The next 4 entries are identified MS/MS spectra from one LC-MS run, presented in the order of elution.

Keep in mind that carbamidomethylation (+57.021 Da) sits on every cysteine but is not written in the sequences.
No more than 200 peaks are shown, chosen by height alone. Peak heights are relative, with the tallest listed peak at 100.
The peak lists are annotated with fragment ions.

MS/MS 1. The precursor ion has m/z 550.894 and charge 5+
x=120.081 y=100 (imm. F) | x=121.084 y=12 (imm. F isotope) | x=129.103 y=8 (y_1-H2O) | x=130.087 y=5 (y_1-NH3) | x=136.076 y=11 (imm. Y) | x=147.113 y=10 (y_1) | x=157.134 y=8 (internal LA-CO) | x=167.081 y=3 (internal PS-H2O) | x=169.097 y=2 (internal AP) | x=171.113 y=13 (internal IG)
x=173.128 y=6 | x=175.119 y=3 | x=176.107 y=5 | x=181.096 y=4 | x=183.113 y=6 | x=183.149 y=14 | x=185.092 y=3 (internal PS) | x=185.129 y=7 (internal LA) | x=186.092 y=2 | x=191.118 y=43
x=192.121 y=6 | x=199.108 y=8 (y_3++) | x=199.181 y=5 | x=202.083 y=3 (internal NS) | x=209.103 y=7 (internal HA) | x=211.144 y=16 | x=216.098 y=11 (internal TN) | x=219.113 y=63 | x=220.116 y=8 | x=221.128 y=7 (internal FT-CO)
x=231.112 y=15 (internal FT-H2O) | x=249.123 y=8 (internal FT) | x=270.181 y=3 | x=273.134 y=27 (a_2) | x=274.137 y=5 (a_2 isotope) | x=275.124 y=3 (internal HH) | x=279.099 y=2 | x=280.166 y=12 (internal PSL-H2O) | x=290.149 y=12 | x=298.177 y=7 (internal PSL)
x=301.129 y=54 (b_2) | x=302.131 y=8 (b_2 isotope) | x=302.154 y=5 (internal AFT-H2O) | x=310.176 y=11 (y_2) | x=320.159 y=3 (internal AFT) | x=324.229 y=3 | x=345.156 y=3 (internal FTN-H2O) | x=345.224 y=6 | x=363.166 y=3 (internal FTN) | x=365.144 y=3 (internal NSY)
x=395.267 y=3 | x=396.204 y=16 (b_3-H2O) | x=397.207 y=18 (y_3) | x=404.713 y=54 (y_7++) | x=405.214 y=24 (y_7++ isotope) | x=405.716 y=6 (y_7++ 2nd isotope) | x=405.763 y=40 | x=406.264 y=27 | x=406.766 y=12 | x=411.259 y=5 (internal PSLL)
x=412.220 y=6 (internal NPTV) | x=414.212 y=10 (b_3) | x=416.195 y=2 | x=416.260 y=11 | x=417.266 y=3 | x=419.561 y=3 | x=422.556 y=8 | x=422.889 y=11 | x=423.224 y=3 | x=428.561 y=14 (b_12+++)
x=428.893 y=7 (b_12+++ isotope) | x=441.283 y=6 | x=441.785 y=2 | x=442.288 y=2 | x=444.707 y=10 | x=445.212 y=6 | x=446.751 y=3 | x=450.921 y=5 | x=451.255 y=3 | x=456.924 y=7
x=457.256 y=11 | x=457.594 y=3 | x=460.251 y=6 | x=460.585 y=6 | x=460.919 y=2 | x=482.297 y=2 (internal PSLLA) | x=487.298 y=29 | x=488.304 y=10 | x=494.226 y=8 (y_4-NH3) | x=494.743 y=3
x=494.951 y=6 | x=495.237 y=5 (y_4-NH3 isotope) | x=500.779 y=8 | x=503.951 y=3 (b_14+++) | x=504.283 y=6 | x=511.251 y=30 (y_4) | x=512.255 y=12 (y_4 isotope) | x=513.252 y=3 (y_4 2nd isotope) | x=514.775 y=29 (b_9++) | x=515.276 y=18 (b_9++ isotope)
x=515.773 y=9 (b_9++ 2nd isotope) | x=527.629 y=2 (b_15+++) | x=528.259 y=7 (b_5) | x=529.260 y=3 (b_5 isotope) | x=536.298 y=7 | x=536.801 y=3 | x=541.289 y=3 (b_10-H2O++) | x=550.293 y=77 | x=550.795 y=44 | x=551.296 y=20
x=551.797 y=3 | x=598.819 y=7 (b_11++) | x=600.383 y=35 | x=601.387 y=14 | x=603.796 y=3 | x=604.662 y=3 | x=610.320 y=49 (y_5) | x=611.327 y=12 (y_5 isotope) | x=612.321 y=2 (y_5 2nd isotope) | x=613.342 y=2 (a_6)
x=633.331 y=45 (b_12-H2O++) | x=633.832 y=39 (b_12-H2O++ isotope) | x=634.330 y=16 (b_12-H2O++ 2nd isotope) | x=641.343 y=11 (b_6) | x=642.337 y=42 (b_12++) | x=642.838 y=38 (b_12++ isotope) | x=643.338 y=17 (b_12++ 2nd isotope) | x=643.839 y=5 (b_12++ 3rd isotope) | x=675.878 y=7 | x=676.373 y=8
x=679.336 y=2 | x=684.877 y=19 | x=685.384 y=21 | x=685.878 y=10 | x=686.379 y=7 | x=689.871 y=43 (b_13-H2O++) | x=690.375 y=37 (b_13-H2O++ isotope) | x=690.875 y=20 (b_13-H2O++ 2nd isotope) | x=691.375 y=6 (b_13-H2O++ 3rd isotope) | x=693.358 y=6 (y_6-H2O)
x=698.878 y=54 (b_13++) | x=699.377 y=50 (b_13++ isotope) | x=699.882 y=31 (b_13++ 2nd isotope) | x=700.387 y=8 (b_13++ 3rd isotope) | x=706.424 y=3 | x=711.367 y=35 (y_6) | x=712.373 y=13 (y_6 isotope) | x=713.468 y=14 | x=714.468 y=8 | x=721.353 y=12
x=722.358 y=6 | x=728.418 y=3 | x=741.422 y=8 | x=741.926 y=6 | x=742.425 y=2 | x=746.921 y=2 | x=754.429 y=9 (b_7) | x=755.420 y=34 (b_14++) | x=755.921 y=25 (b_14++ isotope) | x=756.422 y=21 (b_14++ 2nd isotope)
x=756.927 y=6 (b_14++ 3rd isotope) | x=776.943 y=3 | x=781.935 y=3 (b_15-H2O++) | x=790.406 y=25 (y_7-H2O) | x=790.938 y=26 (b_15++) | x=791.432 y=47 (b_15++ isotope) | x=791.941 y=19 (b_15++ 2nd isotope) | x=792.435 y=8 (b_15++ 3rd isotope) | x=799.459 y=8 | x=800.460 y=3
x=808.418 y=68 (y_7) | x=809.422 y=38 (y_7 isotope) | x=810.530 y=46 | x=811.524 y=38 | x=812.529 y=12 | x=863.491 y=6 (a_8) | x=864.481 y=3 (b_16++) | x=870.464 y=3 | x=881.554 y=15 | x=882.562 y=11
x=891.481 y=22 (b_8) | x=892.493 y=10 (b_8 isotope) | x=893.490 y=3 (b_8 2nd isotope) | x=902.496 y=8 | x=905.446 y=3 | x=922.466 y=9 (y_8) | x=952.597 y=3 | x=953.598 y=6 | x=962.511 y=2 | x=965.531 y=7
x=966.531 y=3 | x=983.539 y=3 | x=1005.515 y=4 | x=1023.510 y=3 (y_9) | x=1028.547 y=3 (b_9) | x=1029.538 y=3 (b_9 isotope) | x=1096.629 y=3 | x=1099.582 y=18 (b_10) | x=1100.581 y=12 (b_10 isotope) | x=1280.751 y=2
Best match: HYIGGLLHHAPSLLAFTNPTVNSYK
Probability: 99%
Also possible: -
Matched intensity: 63%; Measured neutral mass: 2749.434 Da
Probable second peptide in the scan: FAAPLIAAGLR (2+), giving 175.119 y_1, 219.113 b_2, 290.149 b_3, 345.224 y_3, 416.260 y_4, 487.298 y_5, 600.383 y_6, 713.468 y_7, 810.530 y_8, 881.554 y_9, 952.597 y_10

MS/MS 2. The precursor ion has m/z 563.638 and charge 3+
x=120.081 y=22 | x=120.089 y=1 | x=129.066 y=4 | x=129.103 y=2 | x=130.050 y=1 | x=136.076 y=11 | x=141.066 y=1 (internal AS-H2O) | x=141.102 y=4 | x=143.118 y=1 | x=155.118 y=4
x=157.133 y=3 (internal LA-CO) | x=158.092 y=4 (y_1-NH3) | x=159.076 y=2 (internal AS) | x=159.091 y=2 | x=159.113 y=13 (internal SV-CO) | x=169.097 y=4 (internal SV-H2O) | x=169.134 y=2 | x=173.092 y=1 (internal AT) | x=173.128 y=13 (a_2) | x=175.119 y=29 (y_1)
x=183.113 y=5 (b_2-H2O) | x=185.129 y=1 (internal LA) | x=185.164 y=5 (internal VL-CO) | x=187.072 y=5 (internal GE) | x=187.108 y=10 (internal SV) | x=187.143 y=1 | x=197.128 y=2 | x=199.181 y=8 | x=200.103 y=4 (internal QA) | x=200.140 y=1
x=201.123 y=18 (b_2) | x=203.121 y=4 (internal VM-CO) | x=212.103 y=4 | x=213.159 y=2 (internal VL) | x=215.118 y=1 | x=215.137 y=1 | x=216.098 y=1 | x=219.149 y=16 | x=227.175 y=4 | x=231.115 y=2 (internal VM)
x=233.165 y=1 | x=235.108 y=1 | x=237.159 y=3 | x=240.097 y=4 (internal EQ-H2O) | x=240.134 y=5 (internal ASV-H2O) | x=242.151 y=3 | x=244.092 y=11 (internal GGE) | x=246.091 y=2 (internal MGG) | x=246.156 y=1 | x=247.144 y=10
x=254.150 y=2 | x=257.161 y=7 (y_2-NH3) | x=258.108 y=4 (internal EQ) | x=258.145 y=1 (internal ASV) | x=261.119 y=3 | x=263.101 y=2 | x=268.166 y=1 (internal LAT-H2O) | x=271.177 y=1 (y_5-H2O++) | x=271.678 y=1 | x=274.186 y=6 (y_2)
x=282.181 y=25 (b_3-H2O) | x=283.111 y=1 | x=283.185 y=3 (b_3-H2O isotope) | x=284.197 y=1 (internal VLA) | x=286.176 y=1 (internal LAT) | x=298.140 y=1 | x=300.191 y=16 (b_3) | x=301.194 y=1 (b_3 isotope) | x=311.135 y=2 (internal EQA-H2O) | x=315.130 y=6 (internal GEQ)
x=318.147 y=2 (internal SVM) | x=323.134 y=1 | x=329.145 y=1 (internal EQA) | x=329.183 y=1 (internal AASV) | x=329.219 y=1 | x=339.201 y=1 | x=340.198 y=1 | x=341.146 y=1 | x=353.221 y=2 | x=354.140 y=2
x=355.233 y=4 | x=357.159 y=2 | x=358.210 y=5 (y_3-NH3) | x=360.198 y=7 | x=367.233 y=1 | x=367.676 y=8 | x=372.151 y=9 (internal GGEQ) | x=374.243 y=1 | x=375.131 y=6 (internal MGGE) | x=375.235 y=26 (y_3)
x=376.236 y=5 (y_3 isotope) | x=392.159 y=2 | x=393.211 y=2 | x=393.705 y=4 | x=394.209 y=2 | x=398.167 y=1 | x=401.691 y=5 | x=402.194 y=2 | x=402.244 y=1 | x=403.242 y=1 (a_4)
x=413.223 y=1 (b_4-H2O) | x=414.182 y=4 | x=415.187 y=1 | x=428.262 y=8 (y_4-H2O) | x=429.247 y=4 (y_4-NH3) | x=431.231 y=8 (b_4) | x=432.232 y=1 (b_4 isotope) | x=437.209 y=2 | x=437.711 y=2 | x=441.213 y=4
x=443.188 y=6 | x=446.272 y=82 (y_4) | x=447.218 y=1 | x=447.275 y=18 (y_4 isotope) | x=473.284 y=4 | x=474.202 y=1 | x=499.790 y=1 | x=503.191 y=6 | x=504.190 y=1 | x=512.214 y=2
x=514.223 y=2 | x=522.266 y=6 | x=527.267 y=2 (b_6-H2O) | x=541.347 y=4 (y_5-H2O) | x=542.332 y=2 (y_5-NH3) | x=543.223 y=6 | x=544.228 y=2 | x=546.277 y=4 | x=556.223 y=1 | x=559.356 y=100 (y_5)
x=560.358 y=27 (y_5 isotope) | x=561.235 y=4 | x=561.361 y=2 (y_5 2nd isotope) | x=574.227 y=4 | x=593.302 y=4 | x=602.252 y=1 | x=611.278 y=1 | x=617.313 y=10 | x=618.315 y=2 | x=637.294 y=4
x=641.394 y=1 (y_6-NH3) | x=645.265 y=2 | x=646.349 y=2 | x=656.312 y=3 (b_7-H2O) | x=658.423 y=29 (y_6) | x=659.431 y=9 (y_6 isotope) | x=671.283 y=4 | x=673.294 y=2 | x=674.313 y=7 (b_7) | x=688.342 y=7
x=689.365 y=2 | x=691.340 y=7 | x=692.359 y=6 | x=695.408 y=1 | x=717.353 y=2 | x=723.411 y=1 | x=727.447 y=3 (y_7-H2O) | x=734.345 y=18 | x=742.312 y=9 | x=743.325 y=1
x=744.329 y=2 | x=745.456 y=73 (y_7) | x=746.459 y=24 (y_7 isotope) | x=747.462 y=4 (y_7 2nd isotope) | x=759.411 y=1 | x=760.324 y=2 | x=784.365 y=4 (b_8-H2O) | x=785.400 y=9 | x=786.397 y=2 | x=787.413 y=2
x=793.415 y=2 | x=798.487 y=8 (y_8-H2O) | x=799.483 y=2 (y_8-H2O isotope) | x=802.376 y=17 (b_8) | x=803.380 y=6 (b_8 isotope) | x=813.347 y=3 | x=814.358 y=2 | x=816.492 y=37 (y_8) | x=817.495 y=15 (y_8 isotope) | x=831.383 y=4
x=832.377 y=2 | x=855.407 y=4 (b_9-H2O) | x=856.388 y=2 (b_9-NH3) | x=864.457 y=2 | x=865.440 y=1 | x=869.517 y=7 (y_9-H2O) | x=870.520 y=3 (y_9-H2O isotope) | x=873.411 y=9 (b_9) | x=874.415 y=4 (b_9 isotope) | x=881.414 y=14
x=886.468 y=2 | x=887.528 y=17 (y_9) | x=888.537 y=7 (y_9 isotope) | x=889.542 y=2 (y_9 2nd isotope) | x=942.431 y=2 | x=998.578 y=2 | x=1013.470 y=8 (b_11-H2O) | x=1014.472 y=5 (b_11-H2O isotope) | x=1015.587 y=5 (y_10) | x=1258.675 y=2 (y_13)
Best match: ISVMGGEQAASVLATVR
Probability: 99%
Also possible: -
Matched intensity: 69%; Measured neutral mass: 1687.892 Da

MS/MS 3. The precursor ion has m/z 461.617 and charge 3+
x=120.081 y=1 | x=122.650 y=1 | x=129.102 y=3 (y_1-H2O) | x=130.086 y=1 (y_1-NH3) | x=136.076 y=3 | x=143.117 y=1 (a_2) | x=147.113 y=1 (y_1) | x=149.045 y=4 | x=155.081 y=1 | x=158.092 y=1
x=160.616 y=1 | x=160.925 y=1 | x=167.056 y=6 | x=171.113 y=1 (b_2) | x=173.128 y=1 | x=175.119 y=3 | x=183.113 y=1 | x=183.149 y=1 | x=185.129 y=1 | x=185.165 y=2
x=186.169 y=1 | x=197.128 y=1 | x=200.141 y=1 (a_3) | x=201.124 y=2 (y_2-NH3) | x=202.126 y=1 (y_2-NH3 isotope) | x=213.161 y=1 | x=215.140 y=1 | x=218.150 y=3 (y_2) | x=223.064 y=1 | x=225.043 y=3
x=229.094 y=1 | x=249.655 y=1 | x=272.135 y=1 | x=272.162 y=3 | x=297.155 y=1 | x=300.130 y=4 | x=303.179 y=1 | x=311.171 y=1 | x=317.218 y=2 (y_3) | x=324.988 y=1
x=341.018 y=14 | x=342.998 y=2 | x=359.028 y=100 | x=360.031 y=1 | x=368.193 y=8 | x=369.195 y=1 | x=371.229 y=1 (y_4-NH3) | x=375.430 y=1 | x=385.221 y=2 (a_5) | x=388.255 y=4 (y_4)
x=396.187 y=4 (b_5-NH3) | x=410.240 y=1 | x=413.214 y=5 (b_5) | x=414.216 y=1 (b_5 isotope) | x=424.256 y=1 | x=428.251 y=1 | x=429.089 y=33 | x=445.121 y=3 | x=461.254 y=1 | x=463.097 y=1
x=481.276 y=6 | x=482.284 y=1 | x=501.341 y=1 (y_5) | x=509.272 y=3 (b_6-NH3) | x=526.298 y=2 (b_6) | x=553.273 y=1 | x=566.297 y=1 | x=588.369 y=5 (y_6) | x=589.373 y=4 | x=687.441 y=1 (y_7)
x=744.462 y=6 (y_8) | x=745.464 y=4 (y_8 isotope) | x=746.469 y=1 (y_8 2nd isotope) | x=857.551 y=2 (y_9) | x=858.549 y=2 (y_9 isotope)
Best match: LGGNAILGVSLAVAK
Probability: 99%
Also possible: -
Matched intensity: 21%; Measured neutral mass: 1381.829 Da

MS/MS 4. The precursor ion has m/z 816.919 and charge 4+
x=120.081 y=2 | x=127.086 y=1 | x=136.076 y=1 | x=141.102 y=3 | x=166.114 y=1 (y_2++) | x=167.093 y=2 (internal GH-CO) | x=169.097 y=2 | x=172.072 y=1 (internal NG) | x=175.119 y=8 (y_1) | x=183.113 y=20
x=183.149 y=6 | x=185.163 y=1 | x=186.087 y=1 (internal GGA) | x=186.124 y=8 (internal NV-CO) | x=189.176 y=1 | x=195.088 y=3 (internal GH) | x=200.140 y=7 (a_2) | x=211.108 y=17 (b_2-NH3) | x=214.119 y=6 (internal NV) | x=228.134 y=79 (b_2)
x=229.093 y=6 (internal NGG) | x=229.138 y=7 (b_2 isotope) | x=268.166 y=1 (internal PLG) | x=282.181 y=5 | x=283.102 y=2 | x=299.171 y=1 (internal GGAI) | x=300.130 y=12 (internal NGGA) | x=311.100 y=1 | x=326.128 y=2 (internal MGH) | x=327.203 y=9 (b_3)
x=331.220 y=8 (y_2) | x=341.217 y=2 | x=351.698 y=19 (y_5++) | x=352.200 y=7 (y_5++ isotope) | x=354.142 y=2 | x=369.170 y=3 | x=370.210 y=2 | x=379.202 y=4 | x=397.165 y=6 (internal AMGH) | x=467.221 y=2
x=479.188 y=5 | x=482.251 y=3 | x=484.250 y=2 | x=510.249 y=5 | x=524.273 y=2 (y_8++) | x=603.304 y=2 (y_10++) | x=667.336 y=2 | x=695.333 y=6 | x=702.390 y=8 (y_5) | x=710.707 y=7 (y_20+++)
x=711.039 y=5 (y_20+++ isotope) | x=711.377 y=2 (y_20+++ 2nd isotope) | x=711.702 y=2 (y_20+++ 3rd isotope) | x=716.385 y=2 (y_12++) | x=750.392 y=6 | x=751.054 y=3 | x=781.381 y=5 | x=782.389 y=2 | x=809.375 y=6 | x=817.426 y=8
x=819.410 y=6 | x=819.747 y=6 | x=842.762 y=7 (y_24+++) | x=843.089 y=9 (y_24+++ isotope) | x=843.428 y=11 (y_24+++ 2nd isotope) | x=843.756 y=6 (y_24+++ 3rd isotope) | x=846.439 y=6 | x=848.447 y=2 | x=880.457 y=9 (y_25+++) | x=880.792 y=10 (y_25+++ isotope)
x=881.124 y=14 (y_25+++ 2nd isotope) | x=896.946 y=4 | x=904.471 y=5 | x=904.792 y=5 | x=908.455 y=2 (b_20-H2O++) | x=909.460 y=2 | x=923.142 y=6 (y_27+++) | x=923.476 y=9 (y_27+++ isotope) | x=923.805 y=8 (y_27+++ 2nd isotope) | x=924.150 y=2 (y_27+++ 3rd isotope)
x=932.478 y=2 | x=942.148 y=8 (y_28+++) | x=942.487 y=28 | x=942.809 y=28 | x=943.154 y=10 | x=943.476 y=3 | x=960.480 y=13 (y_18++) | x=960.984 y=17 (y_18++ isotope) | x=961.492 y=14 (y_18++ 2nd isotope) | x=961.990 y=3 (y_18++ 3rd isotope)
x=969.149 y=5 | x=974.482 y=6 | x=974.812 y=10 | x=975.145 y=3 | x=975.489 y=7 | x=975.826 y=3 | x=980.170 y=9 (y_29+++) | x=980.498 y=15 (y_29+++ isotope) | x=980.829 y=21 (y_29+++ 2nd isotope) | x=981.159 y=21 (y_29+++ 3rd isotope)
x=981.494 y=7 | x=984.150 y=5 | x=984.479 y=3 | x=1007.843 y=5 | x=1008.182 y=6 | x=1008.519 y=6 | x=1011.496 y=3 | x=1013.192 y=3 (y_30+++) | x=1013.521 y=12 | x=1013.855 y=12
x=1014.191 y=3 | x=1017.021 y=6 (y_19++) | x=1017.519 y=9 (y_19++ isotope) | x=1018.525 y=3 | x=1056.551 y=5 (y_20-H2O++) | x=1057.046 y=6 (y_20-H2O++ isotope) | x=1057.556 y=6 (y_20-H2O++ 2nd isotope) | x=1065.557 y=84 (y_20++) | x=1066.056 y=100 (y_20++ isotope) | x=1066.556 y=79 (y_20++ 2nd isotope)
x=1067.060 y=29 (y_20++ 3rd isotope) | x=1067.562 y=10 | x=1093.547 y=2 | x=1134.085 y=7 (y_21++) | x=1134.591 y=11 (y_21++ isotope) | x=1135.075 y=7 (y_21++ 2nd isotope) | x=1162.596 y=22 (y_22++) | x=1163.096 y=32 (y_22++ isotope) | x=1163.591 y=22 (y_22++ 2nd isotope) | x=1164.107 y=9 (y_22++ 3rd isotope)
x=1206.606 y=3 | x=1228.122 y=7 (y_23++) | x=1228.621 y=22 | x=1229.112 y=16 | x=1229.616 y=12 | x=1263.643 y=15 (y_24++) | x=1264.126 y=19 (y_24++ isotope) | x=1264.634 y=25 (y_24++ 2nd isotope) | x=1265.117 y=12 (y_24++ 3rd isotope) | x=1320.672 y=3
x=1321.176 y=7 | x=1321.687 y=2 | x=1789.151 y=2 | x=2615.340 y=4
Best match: LNVNGGAIAMGHPLGATGAMILGTMVDELERR
Probability: 99%
Also possible: -
Matched intensity: 71%; Measured neutral mass: 3263.647 Da

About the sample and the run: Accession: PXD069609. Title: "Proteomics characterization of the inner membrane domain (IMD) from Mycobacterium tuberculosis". The biological material was derived from Mycobacterium tuberculosis TBR27. Membrane domains of Mycobacterium tuberculosis were separated by sucrose density gradient into the inner membrane domain (IMD) and the conventional plasma membrane-cell wall fraction (PM-CW). Proteomes were compared in biological triplicates. A separate IP experiment used PyrD-HA to purify IMD vesicles, with wild-type as negative control. Experimental condition: material: inner membrane domain fraction; medium: Middlebrook 7H9 with OADC. Proteins were cut into peptides with trypsin. These spectra were measured on Q Exactive.